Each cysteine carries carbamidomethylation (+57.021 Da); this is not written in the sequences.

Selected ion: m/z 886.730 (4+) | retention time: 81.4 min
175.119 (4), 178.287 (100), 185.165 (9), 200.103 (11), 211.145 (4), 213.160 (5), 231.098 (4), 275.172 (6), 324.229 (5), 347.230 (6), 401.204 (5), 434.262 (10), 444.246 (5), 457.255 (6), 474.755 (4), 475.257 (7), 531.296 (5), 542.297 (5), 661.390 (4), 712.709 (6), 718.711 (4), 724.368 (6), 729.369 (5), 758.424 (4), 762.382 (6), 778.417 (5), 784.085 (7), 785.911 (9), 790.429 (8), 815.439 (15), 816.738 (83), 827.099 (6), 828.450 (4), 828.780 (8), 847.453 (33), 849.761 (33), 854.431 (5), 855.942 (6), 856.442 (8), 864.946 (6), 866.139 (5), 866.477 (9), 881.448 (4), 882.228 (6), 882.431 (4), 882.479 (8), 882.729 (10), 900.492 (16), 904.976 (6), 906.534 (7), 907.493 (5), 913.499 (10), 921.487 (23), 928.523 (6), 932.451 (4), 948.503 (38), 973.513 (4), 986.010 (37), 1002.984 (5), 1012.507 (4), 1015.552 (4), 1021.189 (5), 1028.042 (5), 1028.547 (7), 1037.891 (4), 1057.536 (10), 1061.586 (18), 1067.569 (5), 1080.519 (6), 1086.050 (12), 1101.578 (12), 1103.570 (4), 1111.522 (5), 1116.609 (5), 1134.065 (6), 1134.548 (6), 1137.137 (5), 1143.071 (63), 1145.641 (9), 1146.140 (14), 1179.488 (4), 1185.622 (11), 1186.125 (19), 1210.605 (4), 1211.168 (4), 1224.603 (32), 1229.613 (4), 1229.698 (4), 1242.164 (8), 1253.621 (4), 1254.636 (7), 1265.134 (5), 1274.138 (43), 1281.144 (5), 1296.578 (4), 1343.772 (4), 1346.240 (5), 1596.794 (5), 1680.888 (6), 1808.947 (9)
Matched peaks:
y3 +SLK 347.230
y4 +S 434.262
y6 +QV 661.390
y7 +E 790.429
y8 +G 847.453
y9 +T 948.503
y9²⁺ 474.755
y10 +L 1061.586
y10²⁺ 531.296
y21²⁺ 1145.641
b2 +AQ 200.103
b8 854.431
b10 +SA 1012.507
b12 +LE 1254.636
b19²⁺ 1028.042
b20²⁺ +F 1101.578
b22²⁺ +PA 1185.622
b23²⁺ +L 1242.164
y21-NH3²⁺ 1137.137
prec-H2O⁴⁺ 882.228
prec-NH3⁴⁺ 882.479
internal PIL 324.229
internal SALE 401.204
prec-NH3⁴⁺ 13C 882.729
b19²⁺ 13C 1028.547
y21²⁺ 13C 1146.140
b22²⁺ 13C 1186.125
Proposed peptide: AQLADNLQSALEPILADKYFPALLTGEQVSSLK (prob. 0.90)
Modified residues: none
Formula: C160H259N39O51
Calculated mass: 3542.8872 Da
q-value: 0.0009
Specificity: one end was not made by the enzyme

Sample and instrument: The sample originates from Escherichia coli. Experimental condition: fraction: peptide SEC fraction 5. Digested with trypsin. Spectra from Orbitrap Fusion Lumos, fragmentation method HCD.